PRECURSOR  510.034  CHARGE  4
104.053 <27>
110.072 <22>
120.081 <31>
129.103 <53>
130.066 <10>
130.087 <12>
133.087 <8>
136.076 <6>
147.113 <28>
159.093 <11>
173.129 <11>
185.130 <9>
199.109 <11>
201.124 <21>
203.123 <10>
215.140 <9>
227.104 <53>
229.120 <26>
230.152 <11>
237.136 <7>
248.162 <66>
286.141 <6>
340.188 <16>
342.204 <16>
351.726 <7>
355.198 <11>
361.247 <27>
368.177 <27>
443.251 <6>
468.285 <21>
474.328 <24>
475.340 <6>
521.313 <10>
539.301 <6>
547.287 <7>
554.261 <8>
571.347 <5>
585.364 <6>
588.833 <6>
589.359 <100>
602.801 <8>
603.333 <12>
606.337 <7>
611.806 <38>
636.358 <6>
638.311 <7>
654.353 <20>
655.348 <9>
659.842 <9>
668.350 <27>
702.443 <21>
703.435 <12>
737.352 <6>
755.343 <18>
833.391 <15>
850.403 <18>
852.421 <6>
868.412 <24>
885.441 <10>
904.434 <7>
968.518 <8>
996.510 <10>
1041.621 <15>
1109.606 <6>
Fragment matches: imm. M at 104.053; imm. H at 110.072; y1-18 at 129.103; y1-17 at 130.087; y1 at 147.113; imm. W at 159.093; SI-28 internal at 173.129; PE-28 internal at 199.109; SI internal at 201.124; a2 at 203.123; LT internal at 215.140; PE internal at 227.104; ID internal at 229.120; y2-18 at 230.152; VH internal at 237.136; y2 at 248.162; PEI internal at 340.188; IID internal at 342.204; y6^2 at 351.726; KPE internal at 355.198; y3 at 361.247; b3 at 368.177; DLLT internal at 443.251; IKPE internal at 468.285; y4 at 474.328; y9^2 at 521.313; b9^2 at 547.287; b4 at 554.261; y5-18 at 571.347; y10^2 at 585.364; y5 at 589.359; b10-18^2 at 602.801; b10^2 at 611.806; b11-17^2 at 659.842; b11^2 at 668.350; y6 at 702.443; b6 at 755.343; b7-18 at 850.403; b7 at 868.412; a8 at 968.518; b8 at 996.510; y9 at 1041.621
Rank 1: MVHWNSIKPEIIDLLTK, 0.99
Explained intensity: 81% | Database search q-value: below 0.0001 | Protein: NifU-like protein, mitochondrial (NFU1, P32860) | Protein's organism: Saccharomyces cerevisiae

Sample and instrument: Origin (species): Saccharomyces cerevisiae. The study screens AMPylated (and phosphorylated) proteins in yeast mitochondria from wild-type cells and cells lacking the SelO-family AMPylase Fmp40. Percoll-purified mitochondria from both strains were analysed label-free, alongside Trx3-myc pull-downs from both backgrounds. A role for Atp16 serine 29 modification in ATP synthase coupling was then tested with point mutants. Sample details: material: mitochondria; method: Orbitrap Exploris 480, DDA positive mode. Proteins were cut into peptides with trypsin.